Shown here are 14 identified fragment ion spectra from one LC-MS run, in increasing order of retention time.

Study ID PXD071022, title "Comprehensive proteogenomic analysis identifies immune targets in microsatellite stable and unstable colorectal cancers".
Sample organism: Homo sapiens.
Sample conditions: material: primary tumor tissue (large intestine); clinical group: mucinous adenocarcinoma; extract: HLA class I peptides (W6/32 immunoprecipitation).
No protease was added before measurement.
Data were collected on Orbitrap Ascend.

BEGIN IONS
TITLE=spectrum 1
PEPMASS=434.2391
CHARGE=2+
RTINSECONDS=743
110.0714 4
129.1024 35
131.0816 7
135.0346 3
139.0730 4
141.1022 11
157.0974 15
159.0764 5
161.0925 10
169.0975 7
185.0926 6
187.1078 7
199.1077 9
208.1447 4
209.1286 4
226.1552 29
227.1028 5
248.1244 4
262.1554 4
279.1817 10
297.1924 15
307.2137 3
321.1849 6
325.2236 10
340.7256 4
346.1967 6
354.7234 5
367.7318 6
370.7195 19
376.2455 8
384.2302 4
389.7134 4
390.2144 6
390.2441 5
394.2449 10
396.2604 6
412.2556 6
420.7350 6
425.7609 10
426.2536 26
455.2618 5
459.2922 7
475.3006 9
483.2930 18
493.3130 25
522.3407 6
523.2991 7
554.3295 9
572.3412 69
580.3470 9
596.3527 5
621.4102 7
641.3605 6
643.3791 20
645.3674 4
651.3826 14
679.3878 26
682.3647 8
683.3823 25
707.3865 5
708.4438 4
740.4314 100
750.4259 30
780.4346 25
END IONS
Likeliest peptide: SPSHKGIAA (fairly confident)
Peak annotations:
m/z 110.0714: imm H
m/z 157.0974: a2
m/z 161.0925: y2
m/z 185.0926: b2
m/z 389.7134: b8++
m/z 459.2922: y5
m/z 596.3527: y6
m/z 679.3878: a7
m/z 683.3823: y7
m/z 707.3865: b7
m/z 780.4346: y8
Likely co-fragmented peptide: KPAPKVSAA, charge 2, m/z 434.77; its peaks: b2 226.1552, y3 248.1244, b3 297.1924, b4 394.2449, b5 522.3407, y6 572.3412, b6 621.4102, y7 643.3791, b7 708.4438, y8 740.4314

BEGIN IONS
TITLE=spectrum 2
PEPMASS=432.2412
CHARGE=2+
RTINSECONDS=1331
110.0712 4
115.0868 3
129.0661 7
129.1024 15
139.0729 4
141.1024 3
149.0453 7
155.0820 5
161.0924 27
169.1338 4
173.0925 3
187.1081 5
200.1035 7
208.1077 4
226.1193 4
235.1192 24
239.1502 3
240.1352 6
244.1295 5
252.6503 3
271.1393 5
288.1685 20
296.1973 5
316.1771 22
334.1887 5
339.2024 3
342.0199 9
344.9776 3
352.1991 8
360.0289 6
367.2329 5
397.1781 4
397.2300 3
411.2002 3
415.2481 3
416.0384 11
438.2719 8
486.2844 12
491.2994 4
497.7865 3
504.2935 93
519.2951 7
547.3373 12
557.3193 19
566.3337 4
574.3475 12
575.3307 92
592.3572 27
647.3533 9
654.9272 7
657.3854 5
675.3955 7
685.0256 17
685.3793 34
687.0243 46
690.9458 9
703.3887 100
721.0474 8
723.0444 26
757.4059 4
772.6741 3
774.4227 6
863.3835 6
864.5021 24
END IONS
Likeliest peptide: HPVVAAQAA (confident)
Peak annotations:
m/z 110.0712: imm H
m/z 161.0924: y2
m/z 200.1035: int(AQ)
m/z 235.1192: b2
m/z 252.6503: b5++
m/z 271.1393: y3-H2O
m/z 288.1685: b6++
m/z 296.1973: int(PVV)
m/z 316.1771: b3-H2O
m/z 334.1887: b3
m/z 352.1991: b7++
m/z 367.2329: int(PVVA)
m/z 415.2481: b4-H2O
m/z 438.2719: int(PVVAA)
m/z 486.2844: b5-H2O
m/z 504.2935: b5
m/z 547.3373: a6
m/z 557.3193: b6-H2O
m/z 566.3337: int(PVVAAQ)
m/z 575.3307: b6
m/z 675.3955: a7
m/z 685.3793: b7-H2O
m/z 703.3887: b7
m/z 757.4059: b8-NH3
m/z 774.4227: b8

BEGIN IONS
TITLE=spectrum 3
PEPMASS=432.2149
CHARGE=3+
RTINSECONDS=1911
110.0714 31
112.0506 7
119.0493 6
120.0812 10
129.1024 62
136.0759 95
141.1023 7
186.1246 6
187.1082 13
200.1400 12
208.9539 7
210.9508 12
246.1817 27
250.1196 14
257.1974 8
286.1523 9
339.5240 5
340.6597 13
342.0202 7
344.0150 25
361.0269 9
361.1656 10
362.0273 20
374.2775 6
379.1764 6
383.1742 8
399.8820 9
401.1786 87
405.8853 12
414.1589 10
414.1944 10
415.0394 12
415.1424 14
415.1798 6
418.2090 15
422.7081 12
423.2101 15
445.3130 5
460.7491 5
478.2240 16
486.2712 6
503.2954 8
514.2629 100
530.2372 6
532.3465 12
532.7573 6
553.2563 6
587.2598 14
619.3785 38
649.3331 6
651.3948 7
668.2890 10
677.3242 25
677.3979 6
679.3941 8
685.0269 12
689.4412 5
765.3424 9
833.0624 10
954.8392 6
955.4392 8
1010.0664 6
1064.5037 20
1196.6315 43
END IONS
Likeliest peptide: REHEQFQHAI (fairly confident)
Peak annotations:
m/z 110.0714: imm H
m/z 120.0812: imm F
m/z 286.1523: b2
m/z 340.6597: b5++
m/z 414.1944: b6++
m/z 423.2101: b3
m/z 478.2240: b7++
m/z 955.4392: b7
Likely co-fragmented peptide: REDIYSSAKKV, charge 3, m/z 432.57; its peaks: y2 246.1817, y3 374.2775, b3 401.1786, y4 445.3130, b4 514.2629, y5 532.3465, y6 619.3785, b5 677.3242

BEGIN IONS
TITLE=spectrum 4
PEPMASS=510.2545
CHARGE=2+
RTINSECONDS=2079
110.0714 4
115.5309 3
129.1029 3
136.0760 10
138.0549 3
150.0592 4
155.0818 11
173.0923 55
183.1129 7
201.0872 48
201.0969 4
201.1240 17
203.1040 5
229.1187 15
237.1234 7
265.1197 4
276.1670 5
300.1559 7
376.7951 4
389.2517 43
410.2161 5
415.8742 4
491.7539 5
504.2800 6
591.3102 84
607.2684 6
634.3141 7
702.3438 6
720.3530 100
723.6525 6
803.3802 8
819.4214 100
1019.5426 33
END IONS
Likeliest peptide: AEVESDTRI (confident)
Peak annotations:
m/z 173.0923: a2
m/z 201.0872: b2
m/z 201.1240: int(EV-CO)
m/z 229.1187: int(EV)
m/z 300.1559: b3
m/z 389.2517: y3
m/z 410.2161: y7++
m/z 504.2800: y4
m/z 591.3102: y5
m/z 702.3438: y6-H2O
m/z 720.3530: y6
m/z 819.4214: y7

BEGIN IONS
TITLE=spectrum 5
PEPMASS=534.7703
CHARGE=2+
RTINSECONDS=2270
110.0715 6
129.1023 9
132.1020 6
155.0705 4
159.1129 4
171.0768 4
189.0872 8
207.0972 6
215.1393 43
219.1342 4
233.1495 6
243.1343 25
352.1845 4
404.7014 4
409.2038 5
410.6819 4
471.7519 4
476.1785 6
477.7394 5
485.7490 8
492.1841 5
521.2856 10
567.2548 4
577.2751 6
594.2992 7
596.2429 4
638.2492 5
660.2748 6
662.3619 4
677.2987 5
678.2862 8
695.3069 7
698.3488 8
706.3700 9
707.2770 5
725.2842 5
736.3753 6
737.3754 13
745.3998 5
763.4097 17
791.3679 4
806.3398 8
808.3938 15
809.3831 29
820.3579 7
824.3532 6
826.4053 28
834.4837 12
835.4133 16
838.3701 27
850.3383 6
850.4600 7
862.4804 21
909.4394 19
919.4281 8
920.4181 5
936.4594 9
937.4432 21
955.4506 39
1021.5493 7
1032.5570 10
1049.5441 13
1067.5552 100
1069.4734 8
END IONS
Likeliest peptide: IEQNEHSVI (confident)
Peak annotations:
m/z 110.0715: imm H
m/z 132.1020: y1
m/z 215.1393: a2
m/z 243.1343: b2
m/z 404.7014: y7-H2O++
m/z 410.6819: b7-H2O++
m/z 698.3488: y6
m/z 808.3938: y7-H2O
m/z 809.3831: y7-NH3
m/z 820.3579: b7-H2O
m/z 826.4053: y7
m/z 838.3701: b7
m/z 909.4394: a8
m/z 919.4281: b8-H2O
m/z 920.4181: b8-NH3
m/z 937.4432: b8
m/z 955.4506: y8

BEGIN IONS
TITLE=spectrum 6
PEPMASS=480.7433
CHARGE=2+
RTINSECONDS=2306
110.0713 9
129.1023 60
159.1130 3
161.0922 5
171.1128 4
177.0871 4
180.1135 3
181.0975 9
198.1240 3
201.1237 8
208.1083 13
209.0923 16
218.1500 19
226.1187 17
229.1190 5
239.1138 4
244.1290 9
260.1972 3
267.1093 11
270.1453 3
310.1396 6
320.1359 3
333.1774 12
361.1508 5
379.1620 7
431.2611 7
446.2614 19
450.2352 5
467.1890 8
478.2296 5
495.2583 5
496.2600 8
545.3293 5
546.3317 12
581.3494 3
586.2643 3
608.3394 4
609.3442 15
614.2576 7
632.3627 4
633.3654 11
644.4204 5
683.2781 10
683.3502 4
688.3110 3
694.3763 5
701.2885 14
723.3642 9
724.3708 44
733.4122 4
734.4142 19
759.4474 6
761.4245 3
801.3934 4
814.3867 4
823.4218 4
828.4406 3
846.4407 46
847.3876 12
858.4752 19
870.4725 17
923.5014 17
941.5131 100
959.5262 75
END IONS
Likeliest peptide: HEAEFSKI (fairly confident)
Peak annotations:
m/z 110.0713: imm H
m/z 239.1138: a2
m/z 260.1972: y2
m/z 267.1093: b2
m/z 320.1359: b3-H2O
m/z 467.1890: b4
m/z 586.2643: a5
m/z 614.2576: b5
m/z 683.2781: b6-H2O
m/z 694.3763: y6
m/z 701.2885: b6
m/z 823.4218: y7

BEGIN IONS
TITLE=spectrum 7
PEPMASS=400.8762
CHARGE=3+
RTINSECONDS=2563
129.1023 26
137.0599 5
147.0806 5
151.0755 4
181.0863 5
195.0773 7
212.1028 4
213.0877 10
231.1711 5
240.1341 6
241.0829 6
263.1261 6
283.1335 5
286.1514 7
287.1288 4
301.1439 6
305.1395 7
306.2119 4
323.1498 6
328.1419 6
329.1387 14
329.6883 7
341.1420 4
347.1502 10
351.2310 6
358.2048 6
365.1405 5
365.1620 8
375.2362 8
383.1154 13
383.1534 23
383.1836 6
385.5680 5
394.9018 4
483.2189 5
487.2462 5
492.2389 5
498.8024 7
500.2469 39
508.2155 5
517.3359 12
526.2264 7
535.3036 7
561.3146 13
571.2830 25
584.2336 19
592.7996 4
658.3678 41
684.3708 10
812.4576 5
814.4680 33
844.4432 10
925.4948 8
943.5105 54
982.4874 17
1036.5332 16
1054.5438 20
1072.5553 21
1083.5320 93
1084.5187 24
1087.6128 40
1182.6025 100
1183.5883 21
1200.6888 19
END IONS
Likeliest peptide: QEERPWRTV (confident)
Peak annotations:
m/z 241.0829: b2-NH3
m/z 263.1261: b4-H2O++
m/z 329.6883: y5++
m/z 358.2048: y3-NH3
m/z 375.2362: y3
m/z 526.2264: b4-NH3
m/z 561.3146: y4
m/z 658.3678: y5
m/z 814.4680: y6
m/z 925.4948: y7-H2O
m/z 943.5105: y7
m/z 982.4874: b7
m/z 1054.5438: y8-H2O
m/z 1072.5553: y8
m/z 1083.5320: b8
Likely co-fragmented peptide: REVDALKEKI, charge 3, m/z 400.90; its peaks: b2 286.1514, b4 500.2469, y4 517.3359, b5 571.2830, b6 684.3708, b7 812.4576

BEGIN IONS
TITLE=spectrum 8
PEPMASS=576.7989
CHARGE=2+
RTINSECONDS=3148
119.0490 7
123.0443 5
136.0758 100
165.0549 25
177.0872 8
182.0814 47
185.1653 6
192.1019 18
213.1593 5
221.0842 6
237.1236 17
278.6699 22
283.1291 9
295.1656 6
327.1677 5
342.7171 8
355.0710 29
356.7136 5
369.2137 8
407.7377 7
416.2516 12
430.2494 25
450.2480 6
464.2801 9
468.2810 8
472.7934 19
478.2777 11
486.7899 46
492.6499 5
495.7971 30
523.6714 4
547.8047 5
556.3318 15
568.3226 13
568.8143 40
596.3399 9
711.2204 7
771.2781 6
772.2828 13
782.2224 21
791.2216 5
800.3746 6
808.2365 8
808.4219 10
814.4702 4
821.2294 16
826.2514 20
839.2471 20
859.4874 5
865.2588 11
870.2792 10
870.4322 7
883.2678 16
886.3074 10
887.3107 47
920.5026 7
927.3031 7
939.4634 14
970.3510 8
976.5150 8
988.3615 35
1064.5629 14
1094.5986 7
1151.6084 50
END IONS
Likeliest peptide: SPIAVQPDPASA (fairly confident)
Peak annotations:
m/z 177.0872: y2
m/z 327.1677: y4-H2O
m/z 369.2137: b4
m/z 468.2810: b5
m/z 596.3399: b6
m/z 808.4219: b8
m/z 976.5150: b10

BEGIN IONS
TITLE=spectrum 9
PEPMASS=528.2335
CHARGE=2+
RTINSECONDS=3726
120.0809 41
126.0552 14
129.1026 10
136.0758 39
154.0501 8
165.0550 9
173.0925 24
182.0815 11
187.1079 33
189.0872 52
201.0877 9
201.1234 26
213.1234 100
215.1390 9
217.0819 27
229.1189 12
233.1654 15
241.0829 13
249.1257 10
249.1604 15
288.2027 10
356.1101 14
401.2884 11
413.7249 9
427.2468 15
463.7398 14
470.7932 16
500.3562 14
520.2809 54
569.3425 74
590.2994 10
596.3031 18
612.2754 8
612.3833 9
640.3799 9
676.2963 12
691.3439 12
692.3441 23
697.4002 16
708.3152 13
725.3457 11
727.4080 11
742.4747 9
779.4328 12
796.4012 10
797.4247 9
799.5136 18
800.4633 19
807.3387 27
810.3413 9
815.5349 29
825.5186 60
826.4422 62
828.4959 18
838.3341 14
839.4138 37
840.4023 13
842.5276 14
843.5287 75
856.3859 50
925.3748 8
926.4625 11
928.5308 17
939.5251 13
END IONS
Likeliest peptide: SEKEAMMMV (fairly confident)
Peak annotations:
m/z 189.0872: a2
m/z 217.0819: b2
m/z 249.1257: y2
m/z 676.2963: b6
m/z 807.3387: b7

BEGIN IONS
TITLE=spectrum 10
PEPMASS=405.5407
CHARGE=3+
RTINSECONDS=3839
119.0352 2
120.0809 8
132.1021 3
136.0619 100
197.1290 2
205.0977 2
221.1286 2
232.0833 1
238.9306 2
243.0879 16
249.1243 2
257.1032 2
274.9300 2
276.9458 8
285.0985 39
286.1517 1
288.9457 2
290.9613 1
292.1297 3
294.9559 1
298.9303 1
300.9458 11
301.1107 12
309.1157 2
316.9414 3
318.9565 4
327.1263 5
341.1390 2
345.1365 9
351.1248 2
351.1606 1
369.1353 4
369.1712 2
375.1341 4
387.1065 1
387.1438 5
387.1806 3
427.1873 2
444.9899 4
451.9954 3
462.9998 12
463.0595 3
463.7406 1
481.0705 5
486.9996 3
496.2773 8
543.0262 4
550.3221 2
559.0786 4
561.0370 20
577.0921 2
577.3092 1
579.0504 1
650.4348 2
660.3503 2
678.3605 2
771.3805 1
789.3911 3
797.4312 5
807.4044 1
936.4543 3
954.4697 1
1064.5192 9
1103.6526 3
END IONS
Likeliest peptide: REKYTFEEI (fairly confident)
Peak annotations:
m/z 120.0809: imm F
m/z 132.1021: y1
m/z 286.1517: b2
m/z 577.3092: b4
m/z 660.3503: b5-H2O
m/z 678.3605: b5
m/z 936.4543: b7-H2O
m/z 954.4697: b7

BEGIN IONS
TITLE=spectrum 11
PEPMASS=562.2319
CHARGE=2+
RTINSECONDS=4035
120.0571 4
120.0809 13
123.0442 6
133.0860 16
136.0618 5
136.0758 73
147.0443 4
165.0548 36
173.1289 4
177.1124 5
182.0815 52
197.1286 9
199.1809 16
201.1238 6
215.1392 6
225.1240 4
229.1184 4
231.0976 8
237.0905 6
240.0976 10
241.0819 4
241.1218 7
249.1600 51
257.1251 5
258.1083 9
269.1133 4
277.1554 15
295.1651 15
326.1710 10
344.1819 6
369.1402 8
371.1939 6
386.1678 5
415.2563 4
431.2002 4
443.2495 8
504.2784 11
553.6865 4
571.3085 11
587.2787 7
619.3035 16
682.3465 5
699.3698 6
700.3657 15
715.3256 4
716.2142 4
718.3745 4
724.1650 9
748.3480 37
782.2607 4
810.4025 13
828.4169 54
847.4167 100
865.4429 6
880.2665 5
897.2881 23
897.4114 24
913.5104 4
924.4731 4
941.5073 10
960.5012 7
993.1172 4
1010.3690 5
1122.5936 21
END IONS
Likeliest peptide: LLDDMNHCY (confident)
Peak annotations:
m/z 136.0758: imm Y
m/z 182.0815: y1
m/z 199.1809: a2
m/z 782.2607: y6
m/z 880.2665: y7-NH3
m/z 897.2881: y7
m/z 1010.3690: y8

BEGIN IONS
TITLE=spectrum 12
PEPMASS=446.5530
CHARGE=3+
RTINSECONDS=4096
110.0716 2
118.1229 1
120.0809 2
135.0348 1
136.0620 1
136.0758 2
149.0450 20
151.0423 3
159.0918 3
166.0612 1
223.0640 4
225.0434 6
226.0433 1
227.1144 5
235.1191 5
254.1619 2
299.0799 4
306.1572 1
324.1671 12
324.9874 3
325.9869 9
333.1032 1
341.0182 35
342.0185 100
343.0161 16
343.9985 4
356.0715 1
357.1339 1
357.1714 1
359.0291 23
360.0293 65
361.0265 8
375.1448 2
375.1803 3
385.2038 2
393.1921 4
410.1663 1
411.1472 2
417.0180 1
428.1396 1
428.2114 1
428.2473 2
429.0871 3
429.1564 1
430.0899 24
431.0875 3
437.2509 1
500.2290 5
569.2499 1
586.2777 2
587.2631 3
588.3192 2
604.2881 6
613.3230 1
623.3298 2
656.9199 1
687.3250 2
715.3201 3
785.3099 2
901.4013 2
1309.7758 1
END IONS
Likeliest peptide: RPMDSQWIPHA (fairly confident)
Peak annotations:
m/z 110.0716: imm H
m/z 159.0918: imm W
m/z 227.1144: y2
m/z 254.1619: b2
m/z 306.1572: y3-H2O
m/z 324.1671: y3
m/z 385.2038: b3
m/z 437.2509: y4
m/z 500.2290: b4
m/z 569.2499: b5-H2O
m/z 587.2631: b5
m/z 623.3298: y5
m/z 687.3250: a6
m/z 715.3201: b6
m/z 901.4013: b7

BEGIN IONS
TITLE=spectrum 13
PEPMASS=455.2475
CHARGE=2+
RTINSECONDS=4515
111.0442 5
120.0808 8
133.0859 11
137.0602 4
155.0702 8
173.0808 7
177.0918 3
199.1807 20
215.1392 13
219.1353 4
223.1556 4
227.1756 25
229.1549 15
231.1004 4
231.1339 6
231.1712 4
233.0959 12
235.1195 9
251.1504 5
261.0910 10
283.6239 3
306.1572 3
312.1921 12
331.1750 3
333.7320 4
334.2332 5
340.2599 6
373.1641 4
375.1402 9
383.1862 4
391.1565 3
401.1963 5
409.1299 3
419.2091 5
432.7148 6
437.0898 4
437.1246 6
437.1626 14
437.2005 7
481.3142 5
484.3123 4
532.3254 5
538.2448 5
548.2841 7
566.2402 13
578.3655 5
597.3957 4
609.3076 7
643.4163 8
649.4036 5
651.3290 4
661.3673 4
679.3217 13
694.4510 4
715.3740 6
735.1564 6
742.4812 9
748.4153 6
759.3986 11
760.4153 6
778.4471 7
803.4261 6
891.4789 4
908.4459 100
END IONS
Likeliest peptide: MEAPHIIV (fairly confident)
Peak annotations:
m/z 231.1712: y2
m/z 233.0959: a2
m/z 261.0910: b2
m/z 283.6239: b5++
m/z 481.3142: y4
m/z 538.2448: a5
m/z 566.2402: b5
m/z 578.3655: y5
m/z 649.4036: y6
m/z 651.3290: a6
m/z 679.3217: b6
m/z 778.4471: y7

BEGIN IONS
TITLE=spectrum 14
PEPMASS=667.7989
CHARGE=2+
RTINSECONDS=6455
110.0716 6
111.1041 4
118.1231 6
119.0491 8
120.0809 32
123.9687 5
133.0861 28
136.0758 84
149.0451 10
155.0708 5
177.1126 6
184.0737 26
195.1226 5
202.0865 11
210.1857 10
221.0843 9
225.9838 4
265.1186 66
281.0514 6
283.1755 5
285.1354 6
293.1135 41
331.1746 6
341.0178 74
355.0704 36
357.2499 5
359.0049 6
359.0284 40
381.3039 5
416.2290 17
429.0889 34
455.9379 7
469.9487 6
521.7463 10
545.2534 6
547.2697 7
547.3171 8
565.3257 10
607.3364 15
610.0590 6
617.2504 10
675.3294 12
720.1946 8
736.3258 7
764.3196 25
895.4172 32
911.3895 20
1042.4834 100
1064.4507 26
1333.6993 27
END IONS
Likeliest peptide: YEFGYQMHFI (confident)
Peak annotations:
m/z 110.0716: imm H
m/z 120.0809: imm F
m/z 136.0758: imm Y
m/z 265.1186: a2
m/z 285.1354: int(HF)
m/z 293.1135: b2
m/z 416.2290: y3
m/z 521.7463: y8++
m/z 547.2697: y4
m/z 675.3294: y5
m/z 895.4172: y7
m/z 1042.4834: y8